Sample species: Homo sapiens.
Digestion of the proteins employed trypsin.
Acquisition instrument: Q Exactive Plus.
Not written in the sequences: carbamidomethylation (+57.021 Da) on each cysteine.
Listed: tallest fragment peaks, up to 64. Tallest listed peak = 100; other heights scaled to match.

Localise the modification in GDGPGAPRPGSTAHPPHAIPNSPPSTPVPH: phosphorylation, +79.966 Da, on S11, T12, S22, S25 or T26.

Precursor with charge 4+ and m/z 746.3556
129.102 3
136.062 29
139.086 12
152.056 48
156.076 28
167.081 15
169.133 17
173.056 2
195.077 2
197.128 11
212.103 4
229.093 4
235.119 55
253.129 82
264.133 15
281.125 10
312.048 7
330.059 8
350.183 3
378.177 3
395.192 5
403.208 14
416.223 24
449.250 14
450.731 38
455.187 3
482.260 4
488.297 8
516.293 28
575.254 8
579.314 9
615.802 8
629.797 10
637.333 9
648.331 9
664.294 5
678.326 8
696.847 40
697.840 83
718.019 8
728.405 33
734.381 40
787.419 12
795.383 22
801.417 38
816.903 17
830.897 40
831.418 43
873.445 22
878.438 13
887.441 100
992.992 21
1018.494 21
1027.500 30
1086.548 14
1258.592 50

Site assignment: S22 (GDGPGAPRPGSTAHPPHAIPNS(ph)PPSTPVPH). y8++ at 416.223, y6 at 637.333 and y7 at 734.381 can be explained by S22 but not by S25. A modification at S22 accounts for y8++ at 416.223, y6 at 637.333 and y7 at 734.381, whereas one at T26 does not. b17++ at 795.383, b18++ at 830.897 and b19++ at 887.441 can be matched with the modification on S22, but not with it on T12.

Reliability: 0.99
Explained peaks:
ion	m/z
y1	156.076
internal-PV-CO	169.133
b2	173.056
internal-PV	197.128
internal-PN	212.103
y2-H2O	235.119
y2	253.129
internal-AHPP	403.208
y8++	416.223
y4	449.250
y9-H3PO4++	450.731
b6	455.187
internal-PSTPV	482.260
internal-PPHAI	516.293
internal-PPSTPV	579.314
b14++	629.797
y6	637.333
y13-H3PO4++	648.331
b15++	678.326
y7	734.381
b17++	795.383
b18++	830.897
b19-H2O++	878.438
b19++	887.441
b21++	992.992
b22-H3PO4++	1027.500
b14	1258.592